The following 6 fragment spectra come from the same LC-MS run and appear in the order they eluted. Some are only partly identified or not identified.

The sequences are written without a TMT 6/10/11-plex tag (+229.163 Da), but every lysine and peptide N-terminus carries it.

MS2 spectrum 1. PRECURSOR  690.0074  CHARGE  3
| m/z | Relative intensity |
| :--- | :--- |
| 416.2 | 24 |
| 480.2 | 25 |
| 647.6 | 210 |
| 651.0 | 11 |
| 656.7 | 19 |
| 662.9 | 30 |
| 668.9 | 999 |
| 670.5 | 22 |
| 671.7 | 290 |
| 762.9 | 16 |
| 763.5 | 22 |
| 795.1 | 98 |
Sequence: DVILREM[Oxidation]QENDASM[Oxidation]R [60%]
Fragment annotation: 416.2 = a2; 480.2 = y4; 670.5 = b4; 671.7 = b9-H2O++ or b9-NH3++; 795.1 = b11++

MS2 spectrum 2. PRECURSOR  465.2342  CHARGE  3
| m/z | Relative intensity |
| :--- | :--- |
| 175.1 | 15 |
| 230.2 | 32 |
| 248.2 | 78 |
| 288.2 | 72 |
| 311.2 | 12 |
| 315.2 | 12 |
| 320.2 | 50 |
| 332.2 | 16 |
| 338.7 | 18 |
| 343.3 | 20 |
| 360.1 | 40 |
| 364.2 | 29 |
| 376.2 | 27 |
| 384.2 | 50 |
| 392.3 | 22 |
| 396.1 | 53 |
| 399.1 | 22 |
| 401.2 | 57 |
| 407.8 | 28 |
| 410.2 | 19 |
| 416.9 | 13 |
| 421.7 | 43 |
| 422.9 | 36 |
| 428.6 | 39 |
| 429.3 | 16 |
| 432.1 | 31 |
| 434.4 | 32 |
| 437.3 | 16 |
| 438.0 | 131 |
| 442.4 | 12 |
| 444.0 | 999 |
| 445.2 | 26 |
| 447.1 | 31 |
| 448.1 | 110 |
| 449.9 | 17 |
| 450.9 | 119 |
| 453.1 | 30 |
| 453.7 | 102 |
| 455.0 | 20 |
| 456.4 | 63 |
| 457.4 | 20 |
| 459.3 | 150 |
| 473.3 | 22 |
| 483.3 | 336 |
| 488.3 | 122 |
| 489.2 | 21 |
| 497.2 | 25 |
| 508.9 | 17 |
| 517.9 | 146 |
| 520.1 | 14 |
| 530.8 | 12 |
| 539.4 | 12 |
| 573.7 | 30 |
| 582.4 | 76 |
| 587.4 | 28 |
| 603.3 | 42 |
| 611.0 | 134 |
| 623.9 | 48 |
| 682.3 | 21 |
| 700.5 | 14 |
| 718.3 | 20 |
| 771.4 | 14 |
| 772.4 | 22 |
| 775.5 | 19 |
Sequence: EEMVLDDSAR [90%]
PTMs: only the fixed ones
Calculated mass: 1392.6758 Da
Error: +3.6 ppm
Matched intensity: 13%
Cleavages seen: 2 of 9
Species: Homo sapiens
Fragment annotation: 448.1 = y4; 453.7 = y8++; 459.3 = p-H2O+++; 488.3 = b2; 489.2 = b2 13C

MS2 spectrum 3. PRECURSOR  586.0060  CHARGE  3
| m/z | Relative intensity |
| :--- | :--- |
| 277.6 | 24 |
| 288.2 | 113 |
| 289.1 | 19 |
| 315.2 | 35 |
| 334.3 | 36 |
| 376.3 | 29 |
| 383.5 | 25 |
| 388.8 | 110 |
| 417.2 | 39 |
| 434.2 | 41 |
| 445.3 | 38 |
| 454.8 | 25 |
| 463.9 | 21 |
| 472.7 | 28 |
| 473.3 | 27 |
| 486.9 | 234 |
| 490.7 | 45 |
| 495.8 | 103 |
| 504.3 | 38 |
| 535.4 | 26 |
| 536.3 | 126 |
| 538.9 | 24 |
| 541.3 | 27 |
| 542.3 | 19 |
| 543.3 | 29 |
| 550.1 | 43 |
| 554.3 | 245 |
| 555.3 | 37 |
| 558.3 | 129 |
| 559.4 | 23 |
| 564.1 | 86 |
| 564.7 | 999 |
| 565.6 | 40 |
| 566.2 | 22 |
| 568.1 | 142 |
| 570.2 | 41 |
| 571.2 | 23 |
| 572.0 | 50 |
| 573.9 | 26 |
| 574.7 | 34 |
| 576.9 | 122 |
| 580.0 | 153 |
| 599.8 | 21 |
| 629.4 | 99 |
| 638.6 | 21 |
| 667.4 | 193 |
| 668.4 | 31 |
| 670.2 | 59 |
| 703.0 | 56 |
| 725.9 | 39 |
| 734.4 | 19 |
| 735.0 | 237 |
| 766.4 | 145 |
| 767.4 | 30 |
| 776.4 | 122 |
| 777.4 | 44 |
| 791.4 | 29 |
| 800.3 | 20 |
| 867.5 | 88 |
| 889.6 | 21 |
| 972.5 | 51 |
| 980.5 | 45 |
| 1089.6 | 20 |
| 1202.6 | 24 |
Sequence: TNIAM[Oxidation]LTVLHEIR [99%]
PTMs: oxidation on M5
Calculated mass: 1754.9916 Da
Error: +2.6 ppm
Matched intensity: 74%
Cleavages seen: 10 of 12
Species: Homo sapiens
Fragment annotation: 277.6 = y4++; 288.2 = y2; 388.8 = b5++; 434.2 = y7++; 445.3 = b2; 486.9 = b7-H2O++; 490.7 = y8++; 495.8 = b7++; 536.3 = b8-H2O++ or y4-H2O; 541.3 = b3-NH3; 554.3 = y4; 558.3 = b3; 559.4 = b3 13C; 564.7 = y9++; 580.0 = p-H2O+++; 599.8 = y10++; 629.4 = b4; 667.4 = y5; 668.4 = y5 13C; 735.0 = b11++; 766.4 = y6; 767.4 = y6 13C; 776.4 = b5; 777.4 = b5 13C; 791.4 = b12++; 867.5 = y7; 889.6 = b6; 972.5 = b7-H2O; 980.5 = y8; 1089.6 = b8; 1202.6 = b9

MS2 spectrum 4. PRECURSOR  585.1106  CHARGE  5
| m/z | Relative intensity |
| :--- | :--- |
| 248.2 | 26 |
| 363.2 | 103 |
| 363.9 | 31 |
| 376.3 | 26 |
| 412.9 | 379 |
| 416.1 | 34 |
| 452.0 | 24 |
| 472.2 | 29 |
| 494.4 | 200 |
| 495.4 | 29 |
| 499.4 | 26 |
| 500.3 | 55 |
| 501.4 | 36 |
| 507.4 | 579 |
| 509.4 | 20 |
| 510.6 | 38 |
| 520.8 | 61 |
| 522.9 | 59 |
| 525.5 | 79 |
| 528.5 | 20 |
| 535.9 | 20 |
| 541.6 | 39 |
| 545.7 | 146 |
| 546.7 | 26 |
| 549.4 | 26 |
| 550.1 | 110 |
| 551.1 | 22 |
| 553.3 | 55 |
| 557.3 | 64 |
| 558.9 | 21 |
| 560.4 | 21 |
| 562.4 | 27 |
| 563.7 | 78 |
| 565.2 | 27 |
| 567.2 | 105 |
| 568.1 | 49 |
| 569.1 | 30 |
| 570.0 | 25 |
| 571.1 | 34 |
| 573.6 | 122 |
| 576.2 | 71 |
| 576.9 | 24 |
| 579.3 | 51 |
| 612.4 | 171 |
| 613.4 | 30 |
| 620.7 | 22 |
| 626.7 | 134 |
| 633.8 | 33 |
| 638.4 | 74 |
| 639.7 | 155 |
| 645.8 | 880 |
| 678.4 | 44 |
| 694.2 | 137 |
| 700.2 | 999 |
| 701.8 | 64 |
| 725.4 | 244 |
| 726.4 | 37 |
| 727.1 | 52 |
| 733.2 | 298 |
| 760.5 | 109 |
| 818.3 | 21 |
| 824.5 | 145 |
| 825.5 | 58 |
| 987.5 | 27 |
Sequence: TPALIVYGDQDPM[Oxidation]GQTSFEHLK [99%]
PTMs: oxidation on M13
Calculated mass: 2920.5046 Da
Error: +4.1 ppm
Matched intensity: 68%
Cleavages seen: 7 of 21
Species: Homo sapiens
Fragment annotation: 363.2 = b5++; 376.3 = y1; 412.9 = b6++; 494.4 = b7++; 499.4 = b3; 507.4 = y11+++; 545.7 = y12+++ or y7++; 612.4 = b4; 613.4 = b4 13C; 645.8 = y15+++; 694.2 = y16-H2O+++; 700.2 = y16+++; 725.4 = b5; 726.4 = b5 13C; 733.2 = y17+++; 760.5 = y11++; 824.5 = b6; 825.5 = b6 13C; 987.5 = b7

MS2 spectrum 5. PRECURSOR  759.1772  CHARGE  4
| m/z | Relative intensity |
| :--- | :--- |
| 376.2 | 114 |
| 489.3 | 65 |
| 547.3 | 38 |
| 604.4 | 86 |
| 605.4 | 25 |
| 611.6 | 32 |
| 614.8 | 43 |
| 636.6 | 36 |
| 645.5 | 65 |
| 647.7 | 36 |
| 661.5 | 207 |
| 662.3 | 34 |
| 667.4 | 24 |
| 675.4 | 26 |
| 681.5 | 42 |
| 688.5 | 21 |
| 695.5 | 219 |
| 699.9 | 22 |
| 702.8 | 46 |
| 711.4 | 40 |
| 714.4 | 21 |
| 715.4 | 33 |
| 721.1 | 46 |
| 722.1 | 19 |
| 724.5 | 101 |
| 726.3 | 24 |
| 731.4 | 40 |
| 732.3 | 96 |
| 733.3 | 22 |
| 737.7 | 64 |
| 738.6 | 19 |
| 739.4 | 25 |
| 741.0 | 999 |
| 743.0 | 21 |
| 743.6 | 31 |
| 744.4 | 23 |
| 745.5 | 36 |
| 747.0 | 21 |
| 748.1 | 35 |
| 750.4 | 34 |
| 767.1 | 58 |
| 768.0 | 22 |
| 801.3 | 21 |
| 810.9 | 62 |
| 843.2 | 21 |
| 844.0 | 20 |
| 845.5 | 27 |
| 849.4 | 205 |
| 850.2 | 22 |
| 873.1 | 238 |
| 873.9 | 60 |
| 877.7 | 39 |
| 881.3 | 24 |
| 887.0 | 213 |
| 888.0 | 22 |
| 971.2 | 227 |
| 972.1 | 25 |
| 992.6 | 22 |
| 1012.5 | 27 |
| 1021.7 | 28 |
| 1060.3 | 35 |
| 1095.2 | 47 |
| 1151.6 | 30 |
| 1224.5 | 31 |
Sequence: VFGPTIVAHAVPNPDPVTM[Oxidation]LQDIK [99%]
PTMs: oxidation on M19
Calculated mass: 3032.6775 Da
Error: +0.7 ppm
Matched intensity: 29%
Cleavages seen: 10 of 23
Species: Homo sapiens
Fragment annotation: 376.2 = y1; 489.3 = y2; 604.4 = y3; 605.4 = y3 13C; 661.5 = b11++; 715.4 = y4-NH3; 731.4 = b5; 732.3 = y4; 733.3 = y4 13C; 845.5 = y5; 873.1 = b15++; 971.2 = b17++; 992.6 = y6; 1021.7 = b18++; 1095.2 = b19++

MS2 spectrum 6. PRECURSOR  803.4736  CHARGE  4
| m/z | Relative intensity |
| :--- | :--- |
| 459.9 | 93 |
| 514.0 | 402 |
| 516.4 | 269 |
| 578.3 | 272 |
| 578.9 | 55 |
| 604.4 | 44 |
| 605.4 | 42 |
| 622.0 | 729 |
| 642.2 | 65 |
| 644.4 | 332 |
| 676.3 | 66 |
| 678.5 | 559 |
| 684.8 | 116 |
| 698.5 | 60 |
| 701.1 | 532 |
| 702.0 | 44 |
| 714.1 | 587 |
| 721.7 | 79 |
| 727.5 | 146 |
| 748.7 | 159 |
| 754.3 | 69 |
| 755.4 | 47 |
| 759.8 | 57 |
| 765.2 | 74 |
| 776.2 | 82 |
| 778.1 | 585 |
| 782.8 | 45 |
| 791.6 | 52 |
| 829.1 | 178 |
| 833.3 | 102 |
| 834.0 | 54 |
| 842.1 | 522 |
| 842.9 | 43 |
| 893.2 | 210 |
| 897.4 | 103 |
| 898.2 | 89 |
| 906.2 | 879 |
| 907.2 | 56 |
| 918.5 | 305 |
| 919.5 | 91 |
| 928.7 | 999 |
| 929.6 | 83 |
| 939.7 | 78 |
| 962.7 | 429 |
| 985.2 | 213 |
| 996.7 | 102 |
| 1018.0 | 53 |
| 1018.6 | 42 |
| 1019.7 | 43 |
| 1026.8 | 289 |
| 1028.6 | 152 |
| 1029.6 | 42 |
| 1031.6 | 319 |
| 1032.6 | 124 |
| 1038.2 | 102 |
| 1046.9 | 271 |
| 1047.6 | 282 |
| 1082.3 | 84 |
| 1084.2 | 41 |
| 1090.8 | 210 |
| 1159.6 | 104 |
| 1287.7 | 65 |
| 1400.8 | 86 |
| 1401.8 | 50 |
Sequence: IYVAELIQQLQQQALSEPAVVQKR [99%]
PTMs: only the fixed ones
Calculated mass: 3209.8542 Da
Error: +3.5 ppm
Matched intensity: 80%
Cleavages seen: 13 of 23
Species: Homo sapiens
Fragment annotation: 459.9 = b6++; 514.0 = y7++; 516.4 = b7++; 578.3 = y8++; 604.4 = y14+++; 622.0 = y9++; 644.4 = b9++; 676.3 = b4; 678.5 = y10++; 684.8 = y16+++; 701.1 = b10++; 714.1 = y11++; 727.5 = y17+++; 778.1 = y12++; 829.1 = b12++; 842.1 = y13++; 893.2 = b13++; 906.2 = y14++; 918.5 = b6; 919.5 = b6 13C; 928.7 = b14++; 962.7 = y15++; 985.2 = b15++; 1019.7 = b16-H2O++; 1026.8 = y16++ or y7; 1028.6 = b16++; 1031.6 = b7; 1032.6 = b7 13C; 1084.2 = b17-H2O++; 1090.8 = y17++; 1159.6 = b8; 1287.7 = b9; 1400.8 = b10; 1401.8 = b10 13C

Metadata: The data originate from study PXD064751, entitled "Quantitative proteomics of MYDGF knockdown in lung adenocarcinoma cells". Organism: Homo sapiens. The peptides result from digestion with trypsin. For these measurements the instrument was Orbitrap Fusion Lumos and fragmentation was done by CID. Fragment m/z values are accurate only to about 0.5.